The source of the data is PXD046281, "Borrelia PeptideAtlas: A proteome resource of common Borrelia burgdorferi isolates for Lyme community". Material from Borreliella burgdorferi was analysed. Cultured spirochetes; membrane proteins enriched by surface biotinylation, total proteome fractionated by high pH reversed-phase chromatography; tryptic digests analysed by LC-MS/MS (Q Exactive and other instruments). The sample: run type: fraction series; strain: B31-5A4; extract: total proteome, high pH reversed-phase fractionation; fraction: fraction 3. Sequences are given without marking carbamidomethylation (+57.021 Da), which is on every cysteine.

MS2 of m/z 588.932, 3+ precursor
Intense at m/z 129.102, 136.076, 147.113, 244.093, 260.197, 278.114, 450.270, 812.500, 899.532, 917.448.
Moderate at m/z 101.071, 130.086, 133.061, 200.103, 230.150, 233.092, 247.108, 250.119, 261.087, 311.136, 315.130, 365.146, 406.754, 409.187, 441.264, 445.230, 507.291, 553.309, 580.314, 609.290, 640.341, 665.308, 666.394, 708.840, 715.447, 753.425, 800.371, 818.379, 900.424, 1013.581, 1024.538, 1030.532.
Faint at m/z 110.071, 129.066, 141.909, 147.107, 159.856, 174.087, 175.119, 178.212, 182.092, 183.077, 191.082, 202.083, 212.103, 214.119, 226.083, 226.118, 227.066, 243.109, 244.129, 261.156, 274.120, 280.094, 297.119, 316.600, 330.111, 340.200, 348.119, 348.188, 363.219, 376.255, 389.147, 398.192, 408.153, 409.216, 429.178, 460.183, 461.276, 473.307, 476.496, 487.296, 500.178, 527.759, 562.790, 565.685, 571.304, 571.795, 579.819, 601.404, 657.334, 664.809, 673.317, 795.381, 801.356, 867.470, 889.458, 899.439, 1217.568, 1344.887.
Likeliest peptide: (ac)-ET(ph)RY(ph)NSPNKNVIK
Assignment confidence: toss-up
Could also be: (ac)-ET(ph)RYNS(ph)PNKNVIK - long shot; (ac)-ETRY(ph)NS(ph)PNKNVIK - long shot
Same sequence; the site is what is uncertain.
Measured neutral mass: 1763.774 Da
Fragment matches, assuming the first:
imm(Y)	136.076
y7	812.500
y8	899.532
y1	147.113
y8 2+	450.270
y1-H2O	129.102
y2	260.197
y1-NH3	130.086
y7 2+	406.754
y9 2+	507.291
int(PNKNVI)	666.394
int(PNKNV)	553.309
y9	1013.581
y6	715.447
y8-H2O 2+	441.264
y5	601.404
y4	473.307
int(PNK)	340.200